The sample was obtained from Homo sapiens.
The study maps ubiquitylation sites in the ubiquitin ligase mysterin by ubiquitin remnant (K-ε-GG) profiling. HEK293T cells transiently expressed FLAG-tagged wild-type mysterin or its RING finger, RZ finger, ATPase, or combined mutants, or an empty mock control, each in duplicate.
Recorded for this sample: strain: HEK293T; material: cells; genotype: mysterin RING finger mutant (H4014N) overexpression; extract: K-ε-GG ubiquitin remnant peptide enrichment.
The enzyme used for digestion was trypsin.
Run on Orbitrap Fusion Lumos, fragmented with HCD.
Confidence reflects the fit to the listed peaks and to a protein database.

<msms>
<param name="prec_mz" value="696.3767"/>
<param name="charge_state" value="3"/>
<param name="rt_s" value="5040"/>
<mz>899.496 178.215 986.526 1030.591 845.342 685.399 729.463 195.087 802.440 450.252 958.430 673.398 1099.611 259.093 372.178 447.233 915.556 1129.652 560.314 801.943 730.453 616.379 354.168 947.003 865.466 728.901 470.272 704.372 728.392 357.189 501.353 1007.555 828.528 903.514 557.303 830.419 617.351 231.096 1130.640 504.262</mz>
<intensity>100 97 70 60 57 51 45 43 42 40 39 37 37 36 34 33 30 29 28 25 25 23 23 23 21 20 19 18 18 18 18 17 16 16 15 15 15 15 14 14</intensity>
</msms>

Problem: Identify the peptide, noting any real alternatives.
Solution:
1. EELLFGGK[GG]LSPELLNTGR, 99%

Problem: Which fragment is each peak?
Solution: 899.496 is y8, 986.526 is y9, 802.440 is y7, 450.252 is y8^2+, 673.398 is y6, 1099.611 is y10, 259.093 is b2, 372.178 is b3, 447.233 is y4, 560.314 is y5, 801.943 is y14^2+, 354.168 is b3-H2O, 470.272 is int(GGK[GG]L), 728.392 is y13^2+, 357.189 is int(GGK[GG]), 231.096 is a2
Probably co-isolated: GHYTEGAELVDSVLDVVRK, charge 3, m/z 696.36; its peaks: 195.087 is b2, 501.353 is y4, 616.379 is y5, 729.463 is y6, 828.528 is y7, 845.342 is b8, 958.430 is b9, 1030.591 is y9, 1129.652 is y10